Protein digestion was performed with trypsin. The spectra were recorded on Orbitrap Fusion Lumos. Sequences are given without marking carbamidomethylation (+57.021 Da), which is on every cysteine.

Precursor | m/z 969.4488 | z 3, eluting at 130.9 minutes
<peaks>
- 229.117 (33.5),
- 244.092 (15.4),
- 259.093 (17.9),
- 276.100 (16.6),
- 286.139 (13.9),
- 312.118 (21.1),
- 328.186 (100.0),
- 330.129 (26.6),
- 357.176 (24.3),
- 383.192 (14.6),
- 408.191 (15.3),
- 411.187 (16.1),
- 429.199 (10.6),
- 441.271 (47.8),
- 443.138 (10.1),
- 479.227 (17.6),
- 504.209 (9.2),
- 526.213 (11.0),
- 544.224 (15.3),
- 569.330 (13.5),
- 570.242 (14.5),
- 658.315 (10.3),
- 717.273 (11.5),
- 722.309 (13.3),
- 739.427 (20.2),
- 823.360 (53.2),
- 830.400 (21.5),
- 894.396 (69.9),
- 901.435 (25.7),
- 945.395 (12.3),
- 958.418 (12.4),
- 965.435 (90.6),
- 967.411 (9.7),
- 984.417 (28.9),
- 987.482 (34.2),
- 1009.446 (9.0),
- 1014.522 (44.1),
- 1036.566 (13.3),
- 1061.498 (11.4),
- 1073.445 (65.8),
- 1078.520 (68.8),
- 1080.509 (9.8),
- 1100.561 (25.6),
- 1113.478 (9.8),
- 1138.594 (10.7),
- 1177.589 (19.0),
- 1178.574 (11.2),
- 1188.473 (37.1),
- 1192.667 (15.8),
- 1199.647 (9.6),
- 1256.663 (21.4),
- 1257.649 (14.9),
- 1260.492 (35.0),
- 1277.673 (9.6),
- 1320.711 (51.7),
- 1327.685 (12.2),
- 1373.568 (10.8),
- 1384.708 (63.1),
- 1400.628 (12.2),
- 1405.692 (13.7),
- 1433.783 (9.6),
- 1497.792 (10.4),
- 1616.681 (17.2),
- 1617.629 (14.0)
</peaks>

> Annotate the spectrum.
259.093: b2
286.139: AVD internal
312.118: b3-H2O
328.186: DLV internal
330.129: b3
357.176: LQD internal
383.192: AVDP internal
408.191: y3
411.187: b4-H2O
429.199: b4
441.271: DLVL internal
443.138: DPDD internal
479.227: y4
504.209: M[Oxidation]LQD internal
526.213: b5-H2O
544.224: b5
570.242: PDDIE internal
658.315: y6-CH4SO
717.273: PDDIEM[Oxidation] internal
722.309: y6
823.360: y7
830.400: y8-CH4SO
894.396: y8
901.435: y9-CH4SO
965.435: y9
984.417: b9
1014.522: y10-CH4SO
1061.498: y10-NH3
1078.520: y10
1177.589: y11
1260.492: b11
1373.568: b12
1405.692: y13
1616.681: b14

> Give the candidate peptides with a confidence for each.
1. EEAVDPDDIEM[Oxidation]LQDLVLAATNEAM[Oxidation]NK 99%

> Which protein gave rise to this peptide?
Nucleoid-associated protein SAV0479 (SAV0479, P67262), residues 59 to 84.

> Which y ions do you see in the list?
y3, y4, y6, y7, y8, y9, y10, y11 and y13.

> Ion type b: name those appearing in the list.
b2, b3, b4, b5, b9, b11, b12 and b14.

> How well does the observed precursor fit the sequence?
From the calculated m/z, 969.4476, an error of +1.3 ppm follows.